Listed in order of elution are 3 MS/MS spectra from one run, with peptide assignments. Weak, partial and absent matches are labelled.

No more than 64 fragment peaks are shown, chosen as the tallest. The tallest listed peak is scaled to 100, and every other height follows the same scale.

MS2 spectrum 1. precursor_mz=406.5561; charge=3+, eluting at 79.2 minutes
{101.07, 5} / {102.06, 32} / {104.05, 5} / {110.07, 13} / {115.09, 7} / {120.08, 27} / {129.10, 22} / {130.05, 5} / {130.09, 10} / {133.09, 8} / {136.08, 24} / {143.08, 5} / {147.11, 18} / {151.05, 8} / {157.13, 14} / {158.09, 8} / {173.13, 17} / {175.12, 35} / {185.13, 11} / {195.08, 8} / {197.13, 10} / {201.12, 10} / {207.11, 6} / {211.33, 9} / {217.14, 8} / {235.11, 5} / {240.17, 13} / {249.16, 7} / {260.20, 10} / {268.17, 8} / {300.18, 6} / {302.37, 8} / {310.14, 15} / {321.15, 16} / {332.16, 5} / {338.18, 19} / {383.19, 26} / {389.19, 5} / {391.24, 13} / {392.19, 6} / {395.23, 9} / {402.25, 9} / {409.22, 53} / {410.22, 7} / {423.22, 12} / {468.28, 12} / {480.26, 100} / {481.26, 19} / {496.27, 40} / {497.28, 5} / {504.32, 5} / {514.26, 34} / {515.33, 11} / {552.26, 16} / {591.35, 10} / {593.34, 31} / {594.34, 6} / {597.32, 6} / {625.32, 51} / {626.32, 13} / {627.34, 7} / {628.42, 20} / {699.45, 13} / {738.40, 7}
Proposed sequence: SFFMLTVMLK via the M+1 peak
How sure: 40%
Fragment matches: 104.05 is imm(M) | 120.08 is imm(F) | 129.10 is y1-H2O | 147.11 is y1 | 207.11 is a2 | 217.14 is b2-H2O | 235.11 is b2 | 260.20 is y2 | 391.24 is y3 | 591.35 is y5

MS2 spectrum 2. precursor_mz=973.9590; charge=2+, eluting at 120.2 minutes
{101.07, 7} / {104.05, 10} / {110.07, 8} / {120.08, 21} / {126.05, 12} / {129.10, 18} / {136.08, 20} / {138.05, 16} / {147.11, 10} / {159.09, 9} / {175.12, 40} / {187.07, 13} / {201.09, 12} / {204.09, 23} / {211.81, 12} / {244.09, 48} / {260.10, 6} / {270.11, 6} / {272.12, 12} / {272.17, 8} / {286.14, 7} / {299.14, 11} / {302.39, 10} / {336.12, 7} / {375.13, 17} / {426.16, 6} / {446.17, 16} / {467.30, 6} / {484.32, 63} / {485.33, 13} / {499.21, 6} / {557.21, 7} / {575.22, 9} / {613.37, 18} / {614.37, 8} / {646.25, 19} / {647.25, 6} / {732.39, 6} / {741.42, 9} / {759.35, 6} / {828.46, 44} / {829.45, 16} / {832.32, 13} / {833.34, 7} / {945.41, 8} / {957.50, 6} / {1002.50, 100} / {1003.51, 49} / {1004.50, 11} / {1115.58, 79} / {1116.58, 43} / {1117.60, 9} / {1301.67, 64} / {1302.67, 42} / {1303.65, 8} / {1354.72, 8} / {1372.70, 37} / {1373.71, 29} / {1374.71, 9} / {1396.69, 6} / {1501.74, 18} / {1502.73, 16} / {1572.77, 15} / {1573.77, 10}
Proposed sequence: DWTGAWGRGQEGAEGTLR
How sure: 65%
Fragment matches: 159.09 is imm(W) | 175.12 is y1 | 375.13 is a3 | 1115.58 is b10 | 1116.58 is b10 iso1 | 1301.67 is b12 | 1302.67 is b12 iso1 | 1354.72 is b13-H2O | 1372.70 is b13 | 1373.71 is b13 iso1 | 1501.74 is b14 | 1502.73 is b14 iso1

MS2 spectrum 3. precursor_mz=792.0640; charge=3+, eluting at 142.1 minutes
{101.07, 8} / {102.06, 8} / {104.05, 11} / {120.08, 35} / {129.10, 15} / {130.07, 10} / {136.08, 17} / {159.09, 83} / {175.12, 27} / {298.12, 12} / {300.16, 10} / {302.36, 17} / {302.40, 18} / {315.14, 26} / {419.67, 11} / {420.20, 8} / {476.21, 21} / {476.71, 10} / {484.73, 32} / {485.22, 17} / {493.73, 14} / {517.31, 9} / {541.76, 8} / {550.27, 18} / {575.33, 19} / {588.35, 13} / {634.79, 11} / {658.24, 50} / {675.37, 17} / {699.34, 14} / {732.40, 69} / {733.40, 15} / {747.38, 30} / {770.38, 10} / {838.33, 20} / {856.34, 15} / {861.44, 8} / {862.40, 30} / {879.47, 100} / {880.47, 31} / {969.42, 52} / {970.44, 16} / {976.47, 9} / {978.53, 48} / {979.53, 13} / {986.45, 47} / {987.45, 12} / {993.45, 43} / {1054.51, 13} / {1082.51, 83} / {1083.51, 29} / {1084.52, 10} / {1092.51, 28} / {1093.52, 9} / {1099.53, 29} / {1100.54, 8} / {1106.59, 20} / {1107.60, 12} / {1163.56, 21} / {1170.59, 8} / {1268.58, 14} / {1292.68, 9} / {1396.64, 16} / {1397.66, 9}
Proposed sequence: no confident match

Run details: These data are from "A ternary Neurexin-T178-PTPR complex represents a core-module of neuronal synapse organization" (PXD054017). Species listed for the study: Mus musculus and Rattus norvegicus. Conditions of this sample: material: brain membrane fraction; treatment: none (input membranes); method: Q Exactive HF-X, HCD top25. Enzymatic digestion was performed using trypsin. Fragmentation = HCD. Low-resolution MS/MS; allow 0.5 m/z on fragment masses.